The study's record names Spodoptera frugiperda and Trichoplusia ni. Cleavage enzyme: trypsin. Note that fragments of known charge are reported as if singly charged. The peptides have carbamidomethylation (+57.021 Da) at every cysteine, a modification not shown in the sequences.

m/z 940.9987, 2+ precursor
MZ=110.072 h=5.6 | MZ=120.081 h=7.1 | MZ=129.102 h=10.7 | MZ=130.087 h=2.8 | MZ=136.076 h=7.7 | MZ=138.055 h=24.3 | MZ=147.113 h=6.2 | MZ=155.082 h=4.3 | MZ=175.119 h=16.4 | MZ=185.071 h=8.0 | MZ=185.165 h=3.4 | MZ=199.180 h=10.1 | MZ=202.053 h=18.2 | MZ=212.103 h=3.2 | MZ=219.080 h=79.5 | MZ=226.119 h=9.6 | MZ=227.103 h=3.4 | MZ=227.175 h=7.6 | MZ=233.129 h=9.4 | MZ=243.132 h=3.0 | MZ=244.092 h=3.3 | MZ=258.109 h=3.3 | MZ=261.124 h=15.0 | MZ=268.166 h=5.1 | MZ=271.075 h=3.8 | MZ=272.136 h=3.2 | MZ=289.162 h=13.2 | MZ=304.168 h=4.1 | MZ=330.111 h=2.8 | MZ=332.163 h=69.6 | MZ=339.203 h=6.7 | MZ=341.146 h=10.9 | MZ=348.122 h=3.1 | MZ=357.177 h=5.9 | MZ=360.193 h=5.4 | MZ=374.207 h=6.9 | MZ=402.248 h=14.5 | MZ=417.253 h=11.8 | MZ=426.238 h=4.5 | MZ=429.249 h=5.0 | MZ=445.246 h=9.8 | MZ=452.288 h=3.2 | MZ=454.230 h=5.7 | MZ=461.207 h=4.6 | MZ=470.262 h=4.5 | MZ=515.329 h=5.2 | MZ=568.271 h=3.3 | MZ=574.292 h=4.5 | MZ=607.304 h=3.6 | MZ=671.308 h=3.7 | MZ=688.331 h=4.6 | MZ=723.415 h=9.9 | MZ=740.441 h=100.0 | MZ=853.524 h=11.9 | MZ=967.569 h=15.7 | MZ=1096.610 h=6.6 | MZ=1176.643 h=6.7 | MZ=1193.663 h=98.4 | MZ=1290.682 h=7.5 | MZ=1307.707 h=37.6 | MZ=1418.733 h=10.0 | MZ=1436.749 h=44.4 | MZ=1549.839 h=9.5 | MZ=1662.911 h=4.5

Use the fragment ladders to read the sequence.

With m/z 940.9987 and charge 2+, the precursor has a neutral mass of 1879.983 Da.

The y-ion series, read from the C-terminus, with a start of 19.018 (water plus a proton):
y1 175.119: +156.101 = R
y2 289.162: +114.043 = N
y3 402.248: +113.086 = L/I
y4 515.329: +113.081 = L/I
y6 740.441: +225.112 = a gap consistent with P + Q
y7 853.524: +113.083 = L/I
y8 967.569: +114.045 = N
y9 1096.610: +129.041 = E
y10 1193.663: +97.053 = P
y11 1307.707: +114.044 = N
y12 1436.749: +129.042 = E
y13 1549.839: +113.090 = L/I
y14 1662.911: +113.072 = L/I
From the final y ion to the whole peptide (MH+): 218.08 = a gap consistent with A + M(+15.99), or M + S

b series read N-terminus first; origin at a proton (1.007):
b2 219.080: +218.073 = a gap consistent with A + M(+15.99), or M + S
b3 332.163: +113.083 = L/I
b4 445.246: +113.083 = L/I
b5 574.292: +129.046 = E
b6 688.331: +114.039 = N

Reading, N- to C-terminus: <gap 218.073>LLENPENL<gap 225.112>LLNR (unresolved stretches are given as masses). Mass does not tell L from I, so L stands for either.

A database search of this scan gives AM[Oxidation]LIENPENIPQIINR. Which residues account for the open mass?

218.073 Da is AM[Oxidation], whose residues add up to 218.073.
225.112 Da is PQ, whose residues add up to 225.111.
The whole peptide comes to 1879.983 Da, against 1879.983 measured.

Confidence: near certain, 99%
Fragment ions: y1 (175.12), y2 (289.16), y3 (402.25), y4 (515.33), y6 (740.44), y7 (853.52), y8 (967.57), y9 (1096.61), y10 (1193.66), y11 (1307.71), y12 (1436.75), y13 (1549.84), y14 (1662.91), b2 (219.08), b3 (332.16), b4 (445.25), b5 (574.29), b6 (688.33), y2-17 (272.14), y6-17 (723.42), y10-17 (1176.64), y11-17 (1290.68), y12-18 (1418.73), b2-64 (155.08), b3-64 (268.17), b6-17 (671.31), a3 (304.17), a4 (417.25), internal LI-28 (199.18), internal NP (212.10), internal PQ (226.12), internal PE (227.10), internal LI (227.18), internal IE (243.13), internal EN (244.09), internal M[Oxidation]L (261.12), internal IPQ (339.20), internal ENP (341.15), internal IEN (357.18), internal IPQI (452.29), internal IENP (454.23), internal LIEN (470.26)